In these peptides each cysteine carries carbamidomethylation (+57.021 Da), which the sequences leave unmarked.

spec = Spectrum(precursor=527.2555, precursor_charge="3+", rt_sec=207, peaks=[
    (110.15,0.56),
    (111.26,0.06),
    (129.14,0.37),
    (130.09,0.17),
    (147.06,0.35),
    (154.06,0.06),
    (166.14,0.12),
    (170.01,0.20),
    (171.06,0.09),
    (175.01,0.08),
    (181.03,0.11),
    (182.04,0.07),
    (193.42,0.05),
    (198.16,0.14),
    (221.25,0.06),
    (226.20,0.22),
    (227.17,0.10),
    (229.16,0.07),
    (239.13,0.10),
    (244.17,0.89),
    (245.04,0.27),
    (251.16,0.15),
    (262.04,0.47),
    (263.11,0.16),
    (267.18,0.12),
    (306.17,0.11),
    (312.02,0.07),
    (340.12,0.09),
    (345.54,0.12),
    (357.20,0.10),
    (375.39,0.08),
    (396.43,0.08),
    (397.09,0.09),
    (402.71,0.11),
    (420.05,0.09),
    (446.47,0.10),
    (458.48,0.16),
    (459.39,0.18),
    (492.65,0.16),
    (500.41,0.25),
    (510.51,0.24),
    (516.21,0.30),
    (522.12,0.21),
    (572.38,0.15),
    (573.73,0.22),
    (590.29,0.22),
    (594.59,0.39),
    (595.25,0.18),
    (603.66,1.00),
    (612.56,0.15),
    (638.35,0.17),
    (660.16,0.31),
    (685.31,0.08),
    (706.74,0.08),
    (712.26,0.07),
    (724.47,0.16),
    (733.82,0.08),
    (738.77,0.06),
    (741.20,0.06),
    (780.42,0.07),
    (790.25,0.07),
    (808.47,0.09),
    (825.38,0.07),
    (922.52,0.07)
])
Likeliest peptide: NM[+15.9949]IHETNEHTLPK
P(correct): 99%
Theoretical neutral mass: 1578.7460 Da
Error: -0.9 ppm
Share of listed intensity explained: 48%
Backbone bonds with an ion: 9 of 12
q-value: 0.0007
Interpreted peaks: 147.06 -> y1 | 244.17 -> y2 | 357.20 -> y3 | 458.48 -> y4 | 595.25 -> y5 | 724.47 -> y6 | 603.66 -> y10++ | 660.16 -> y11++ | 733.82 -> y12++ | 262.04 -> b2 | 612.56 -> b10++ | 446.47 -> b11+++ | 129.14 -> y1-H2O | 226.20 -> y2-H2O | 340.12 -> y3-NH3 | 922.52 -> y8-NH3 | 402.71 -> y10+++ or b10-H2O+++ | 420.05 -> y7++ or b7-H2O++ | 110.15 -> imm(H)

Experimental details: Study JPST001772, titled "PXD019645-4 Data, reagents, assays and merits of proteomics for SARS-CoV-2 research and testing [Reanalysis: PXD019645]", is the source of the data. Cleavage enzyme: trypsin. Measurements were performed with Orbitrap Fusion Lumos as the instrument. The fragment scans are low resolution (about ±0.5 m/z).